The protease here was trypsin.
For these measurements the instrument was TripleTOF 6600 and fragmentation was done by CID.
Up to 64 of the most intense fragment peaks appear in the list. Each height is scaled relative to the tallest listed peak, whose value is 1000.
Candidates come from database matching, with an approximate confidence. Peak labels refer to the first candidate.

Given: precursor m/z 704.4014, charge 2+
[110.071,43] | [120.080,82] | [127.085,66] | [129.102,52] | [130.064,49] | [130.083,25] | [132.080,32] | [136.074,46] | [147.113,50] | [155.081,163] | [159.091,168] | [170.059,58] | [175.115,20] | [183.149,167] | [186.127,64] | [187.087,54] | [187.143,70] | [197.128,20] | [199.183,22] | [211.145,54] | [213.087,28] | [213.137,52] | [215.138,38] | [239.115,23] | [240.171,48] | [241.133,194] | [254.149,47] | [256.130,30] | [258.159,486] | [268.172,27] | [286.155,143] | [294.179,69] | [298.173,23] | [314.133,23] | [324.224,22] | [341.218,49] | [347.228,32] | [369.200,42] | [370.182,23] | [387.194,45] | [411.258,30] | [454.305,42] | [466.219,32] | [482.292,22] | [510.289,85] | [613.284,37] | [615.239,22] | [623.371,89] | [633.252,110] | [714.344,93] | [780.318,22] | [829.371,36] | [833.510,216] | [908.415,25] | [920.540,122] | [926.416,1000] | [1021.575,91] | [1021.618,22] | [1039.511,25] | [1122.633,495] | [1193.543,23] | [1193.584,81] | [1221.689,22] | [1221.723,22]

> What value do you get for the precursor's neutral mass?
1406.788 Da, the result of (m/z minus 1.00728) times 2.

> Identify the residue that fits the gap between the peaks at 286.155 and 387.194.
The match is threonine (T): gap 101.039, residue mass 101.048.

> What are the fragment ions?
{"129.102": "y1-H2O", "136.074": "imm(Y)", "147.113": "y1", "159.091": "imm(W)", "258.159": "a2", "286.155": "b2", "298.173": "int SPI", "324.224": "int PII", "347.228": "y3", "387.194": "b3", "411.258": "int SPII", "510.289": "y4", "623.371": "y5", "833.510": "y7", "920.540": "y8", "1021.575": "y9", "1122.633": "y10", "1221.689": "y11"}

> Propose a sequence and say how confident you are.
WVTTSPIIYSLK
Certainty: confident

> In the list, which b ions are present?
b2 and b3.

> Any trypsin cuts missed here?
Missed sites: 0.

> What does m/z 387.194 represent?
The identity of the m/z 387.194 peak is b3: the first 3 residues (WVT), charge 1+.

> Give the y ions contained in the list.
y1, y3, y4, y5, y7, y8, y9, y10 and y11.